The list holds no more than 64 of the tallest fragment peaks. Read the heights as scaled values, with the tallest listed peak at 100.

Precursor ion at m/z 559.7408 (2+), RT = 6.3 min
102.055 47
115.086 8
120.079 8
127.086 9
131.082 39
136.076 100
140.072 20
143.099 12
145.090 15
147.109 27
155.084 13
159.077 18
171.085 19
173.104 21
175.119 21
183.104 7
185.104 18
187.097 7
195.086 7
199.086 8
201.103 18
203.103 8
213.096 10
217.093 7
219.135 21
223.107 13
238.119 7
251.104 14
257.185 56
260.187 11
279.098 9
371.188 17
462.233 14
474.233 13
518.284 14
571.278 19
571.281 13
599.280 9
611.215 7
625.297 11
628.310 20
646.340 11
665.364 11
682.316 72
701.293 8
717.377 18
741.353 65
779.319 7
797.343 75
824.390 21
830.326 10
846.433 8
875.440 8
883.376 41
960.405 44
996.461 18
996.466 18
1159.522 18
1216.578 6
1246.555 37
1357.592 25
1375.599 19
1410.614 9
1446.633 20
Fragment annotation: 175.119 y1 +R; 462.233 y4 +EAS; 625.297 y5 +Y; 682.316 y6 +G; 797.343 y7 +D; 960.405 y8 +Y; 159.077 b2 +SA; 131.082 a2; 102.055 Imm-E; 136.076 Imm-Y
Likeliest peptide: SAYDGYEASR - 99%
Monoisotopic mass: 1117.4676 Da
Matched intensity: 34%
Observed mass: 1117.467 Da

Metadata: The digestion used trypsin.